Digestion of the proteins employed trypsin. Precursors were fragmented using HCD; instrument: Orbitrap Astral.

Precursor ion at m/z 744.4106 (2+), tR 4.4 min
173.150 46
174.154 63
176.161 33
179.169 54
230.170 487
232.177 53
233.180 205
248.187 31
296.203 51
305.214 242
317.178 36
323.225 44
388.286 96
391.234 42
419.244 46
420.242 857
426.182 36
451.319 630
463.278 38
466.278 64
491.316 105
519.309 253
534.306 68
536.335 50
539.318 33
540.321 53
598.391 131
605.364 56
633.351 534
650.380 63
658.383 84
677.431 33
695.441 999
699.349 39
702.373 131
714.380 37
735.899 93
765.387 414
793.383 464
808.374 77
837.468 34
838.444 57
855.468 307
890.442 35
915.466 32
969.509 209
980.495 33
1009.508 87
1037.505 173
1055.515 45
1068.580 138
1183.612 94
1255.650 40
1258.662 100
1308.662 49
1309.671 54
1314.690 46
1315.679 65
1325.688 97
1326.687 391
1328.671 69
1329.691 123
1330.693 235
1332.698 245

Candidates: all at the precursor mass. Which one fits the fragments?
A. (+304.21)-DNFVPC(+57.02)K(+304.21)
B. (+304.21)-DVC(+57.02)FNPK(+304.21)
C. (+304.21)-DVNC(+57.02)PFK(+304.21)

Choice C ((+304.21)-DVNC(+57.02)PFK(+304.21)).

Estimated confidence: 0.99
Ion assignments: whole tag = 305.214; b1 = 420.242; y1 = 451.319; a2 = 491.316; b2 = 519.309; y2 = 598.391; a3 = 605.364; b3 = 633.351; y3-H2O = 677.431; y3 = 695.441; p-NH3²⁺ = 735.899; a4 = 765.387; b4 = 793.383; y4-NH3 = 838.444; y4 = 855.468; b5 = 890.442; y5 = 969.509; a6 = 1009.508; b6 = 1037.505; y6 = 1068.580